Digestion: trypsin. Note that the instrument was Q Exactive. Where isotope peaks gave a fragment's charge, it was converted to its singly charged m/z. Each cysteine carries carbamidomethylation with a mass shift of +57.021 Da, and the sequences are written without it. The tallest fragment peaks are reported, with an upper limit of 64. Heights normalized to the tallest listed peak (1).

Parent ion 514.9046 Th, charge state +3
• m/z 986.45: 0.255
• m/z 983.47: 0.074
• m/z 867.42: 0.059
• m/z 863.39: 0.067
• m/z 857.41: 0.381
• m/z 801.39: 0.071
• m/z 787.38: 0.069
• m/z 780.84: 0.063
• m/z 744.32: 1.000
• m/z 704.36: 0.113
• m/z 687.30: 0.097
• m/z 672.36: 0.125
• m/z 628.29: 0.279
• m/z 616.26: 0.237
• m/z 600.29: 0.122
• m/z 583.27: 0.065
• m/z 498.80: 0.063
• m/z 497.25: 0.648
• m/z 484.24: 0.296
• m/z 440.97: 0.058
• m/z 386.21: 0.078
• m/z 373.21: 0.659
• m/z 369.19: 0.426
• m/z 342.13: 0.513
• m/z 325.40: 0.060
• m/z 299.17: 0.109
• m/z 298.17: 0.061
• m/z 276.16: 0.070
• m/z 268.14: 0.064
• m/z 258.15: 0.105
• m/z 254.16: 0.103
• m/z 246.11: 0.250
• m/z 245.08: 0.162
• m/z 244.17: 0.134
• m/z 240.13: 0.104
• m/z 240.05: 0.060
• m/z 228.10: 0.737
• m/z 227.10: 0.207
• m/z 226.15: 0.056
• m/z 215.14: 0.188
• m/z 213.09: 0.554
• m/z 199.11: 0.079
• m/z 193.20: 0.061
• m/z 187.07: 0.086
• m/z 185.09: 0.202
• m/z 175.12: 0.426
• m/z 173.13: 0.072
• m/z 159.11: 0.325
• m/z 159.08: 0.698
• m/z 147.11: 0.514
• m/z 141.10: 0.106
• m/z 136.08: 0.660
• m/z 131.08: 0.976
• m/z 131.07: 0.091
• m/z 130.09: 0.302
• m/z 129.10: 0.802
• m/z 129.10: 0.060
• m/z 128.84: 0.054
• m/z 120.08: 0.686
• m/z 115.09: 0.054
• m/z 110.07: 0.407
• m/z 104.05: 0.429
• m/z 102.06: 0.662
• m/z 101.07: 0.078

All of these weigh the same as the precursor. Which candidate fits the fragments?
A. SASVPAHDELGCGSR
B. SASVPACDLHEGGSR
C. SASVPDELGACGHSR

Answer: C, SASVPDELGACGHSR. Ion matches (b and y): 3 for A, 3 for B and 8 for C.

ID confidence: secure
Explained peaks: 102.06 -> Imm-E; 110.07 -> Imm-H; 131.08 -> a2; 159.08 -> b2; 175.12 -> y1; 228.10 -> b3-H2O; 240.13 -> internal ASV-H2O; 246.11 -> b3; 258.15 -> internal ASV; 342.13 -> internal PDE; 583.27 -> internal PDELGA; 616.26 -> y5; 687.30 -> y6; 744.32 -> y7; 857.41 -> y8; 986.45 -> y9